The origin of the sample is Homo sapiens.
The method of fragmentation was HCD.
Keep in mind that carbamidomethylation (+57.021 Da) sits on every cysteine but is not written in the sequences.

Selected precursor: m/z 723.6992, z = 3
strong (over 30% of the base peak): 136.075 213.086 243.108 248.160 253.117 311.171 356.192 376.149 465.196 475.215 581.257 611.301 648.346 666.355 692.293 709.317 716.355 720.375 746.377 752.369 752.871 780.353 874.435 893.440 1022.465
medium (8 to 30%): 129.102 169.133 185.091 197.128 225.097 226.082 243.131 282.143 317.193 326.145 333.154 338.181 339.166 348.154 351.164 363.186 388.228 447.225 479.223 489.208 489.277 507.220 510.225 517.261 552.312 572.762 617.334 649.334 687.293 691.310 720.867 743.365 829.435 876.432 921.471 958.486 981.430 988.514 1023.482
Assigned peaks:
y7	780.353
int. PVN	311.171
b3	356.192
b6	666.355
int. PPSSLE	611.301
y5	581.257
y14^2 isotope	752.871
y14^2	752.369
y8	893.440
b2	243.108
y7-CH4SO	716.355
y2	248.160
b6-H2O	648.346
y6	709.317
b7-NH3	746.377
y6-NH3	692.293
y14-CH4SO^2	720.375
int. PV-CO	169.133
b6-NH3	649.334
y8-CH4SO	829.435
y5-CH4SO	517.261
b3-H2O	338.181
y9-CH4SO	958.486
y6-H2O	691.310
int. PV	197.128
int. PS	185.091
y8^2	447.225
y4	510.225
int. PPS	282.143
b3-NH3	339.166
b5	552.312
b2-H2O	225.097
y1-H2O	129.102
y3	363.186
b2-NH3	226.082
y14-H2O^2	743.365
int. LE	243.131
Top candidate: QNLPVNPPSSLEIAQAM(+15.99)DTK (0.99)
Precursor mass error: -1.2 ppm | Observed mass: 2168.076 Da